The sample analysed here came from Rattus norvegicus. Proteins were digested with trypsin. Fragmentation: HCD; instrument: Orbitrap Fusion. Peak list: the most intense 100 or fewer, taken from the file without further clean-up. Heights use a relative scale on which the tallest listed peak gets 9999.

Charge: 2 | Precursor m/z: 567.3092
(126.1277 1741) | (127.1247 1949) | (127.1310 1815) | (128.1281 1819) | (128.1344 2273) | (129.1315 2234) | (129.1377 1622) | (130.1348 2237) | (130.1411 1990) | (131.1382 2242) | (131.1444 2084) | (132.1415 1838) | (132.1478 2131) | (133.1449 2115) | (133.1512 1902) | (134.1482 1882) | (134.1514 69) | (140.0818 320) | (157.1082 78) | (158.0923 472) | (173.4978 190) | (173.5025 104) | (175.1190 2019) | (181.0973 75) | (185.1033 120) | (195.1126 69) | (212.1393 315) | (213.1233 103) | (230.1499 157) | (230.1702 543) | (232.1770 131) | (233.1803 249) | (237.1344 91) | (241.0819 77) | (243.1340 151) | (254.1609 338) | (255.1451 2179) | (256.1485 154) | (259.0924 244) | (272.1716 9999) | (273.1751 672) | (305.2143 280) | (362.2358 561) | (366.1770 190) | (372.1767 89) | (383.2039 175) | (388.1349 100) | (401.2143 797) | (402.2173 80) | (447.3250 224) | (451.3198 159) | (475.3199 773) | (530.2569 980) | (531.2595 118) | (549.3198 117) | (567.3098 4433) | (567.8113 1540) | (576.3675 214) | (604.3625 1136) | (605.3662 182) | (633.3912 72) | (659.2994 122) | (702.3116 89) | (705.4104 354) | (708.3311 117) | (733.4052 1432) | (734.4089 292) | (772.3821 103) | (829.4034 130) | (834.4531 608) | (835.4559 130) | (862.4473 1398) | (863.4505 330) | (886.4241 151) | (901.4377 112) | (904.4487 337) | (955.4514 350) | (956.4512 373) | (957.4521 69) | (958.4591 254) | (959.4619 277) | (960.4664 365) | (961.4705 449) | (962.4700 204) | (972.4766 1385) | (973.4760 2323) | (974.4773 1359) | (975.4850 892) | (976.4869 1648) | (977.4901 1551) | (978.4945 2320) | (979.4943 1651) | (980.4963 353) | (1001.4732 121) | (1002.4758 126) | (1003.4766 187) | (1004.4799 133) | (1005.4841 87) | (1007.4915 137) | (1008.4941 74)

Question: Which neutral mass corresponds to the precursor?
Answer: The m/z less the proton mass (1.00728), all multiplied by 2, is 1132.604 Da.

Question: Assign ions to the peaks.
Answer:
175.1190 → y1
272.1716 → y2
401.2143 → y3
530.2569 → y4
659.2994 → y5
772.3821 → y6
362.2358 → b1
475.3199 → b2
604.3625 → b3
733.4052 → b4
862.4473 → b5
157.1082 → y1-H2O
158.0923 → y1-NH3
254.1609 → y2-H2O
255.1451 → y2-NH3
383.2039 → y3-H2O
447.3250 → a2
576.3675 → a3
705.4104 → a4
834.4531 → a5
567.3098 → precursor^2+
241.0819 → internal EE-H2O
243.1340 → internal LE
259.0924 → internal EE
372.1767 → internal LEE
388.1349 → internal EEE
305.2143 → tag ion
126.1277 → tag reporter
127.1247 → tag reporter
127.1310 → tag reporter
128.1281 → tag reporter
128.1344 → tag reporter
129.1315 → tag reporter
129.1377 → tag reporter
130.1348 → tag reporter
130.1411 → tag reporter
131.1382 → tag reporter
131.1444 → tag reporter
132.1415 → tag reporter
132.1478 → tag reporter
133.1449 → tag reporter
133.1512 → tag reporter
134.1482 → tag reporter
134.1514 → tag reporter
256.1485 → y2-NH3 iso1
273.1751 → y2 iso1
402.2173 → y3 iso1
531.2595 → y4 iso1
567.8113 → precursor^2+ iso1
605.3662 → b3 iso1
734.4089 → b4 iso1
835.4559 → a5 iso1
863.4505 → b5 iso1

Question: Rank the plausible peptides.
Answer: [+304.2071]-GLEEEPR 99%